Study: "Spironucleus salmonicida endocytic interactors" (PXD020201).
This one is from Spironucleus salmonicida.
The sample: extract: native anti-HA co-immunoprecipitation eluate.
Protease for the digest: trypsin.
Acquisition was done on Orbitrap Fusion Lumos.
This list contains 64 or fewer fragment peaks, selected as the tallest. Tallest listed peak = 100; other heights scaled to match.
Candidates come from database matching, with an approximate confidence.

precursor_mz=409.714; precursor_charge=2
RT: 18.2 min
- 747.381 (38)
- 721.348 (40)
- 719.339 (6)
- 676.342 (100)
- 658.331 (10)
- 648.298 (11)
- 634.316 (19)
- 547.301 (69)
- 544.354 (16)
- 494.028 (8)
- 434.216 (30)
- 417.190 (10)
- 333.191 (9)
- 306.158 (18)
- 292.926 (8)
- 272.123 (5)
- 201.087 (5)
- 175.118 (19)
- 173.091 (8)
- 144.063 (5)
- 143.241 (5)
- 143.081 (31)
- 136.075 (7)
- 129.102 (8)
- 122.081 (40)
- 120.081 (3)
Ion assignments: 175.12 y1+; 306.16 y2+; 434.22 y3+; 547.30 y4+; 676.34 y5+; 747.38 y6+; 143.08 b2+; 272.12 b3+; 417.19 y3-NH3+; 658.33 y5-H2O+; 173.09 internal AE-CO; 201.09 internal AE
Candidates, best first:
1. AAELQMR [0.99]
Modified residues: none
Calculated monoisotopic mass: 817.4116 Da
Explained intensity: 65%
Bond coverage: 6 of 6
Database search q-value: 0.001
Source protein: Protein phosphatase 2C (SS50377_16590, V6LG99)
Position in protein: 71-77
Organism: Spironucleus salmonicida
Observed mass: 817.413 Da
Residues whose order the peaks leave open: none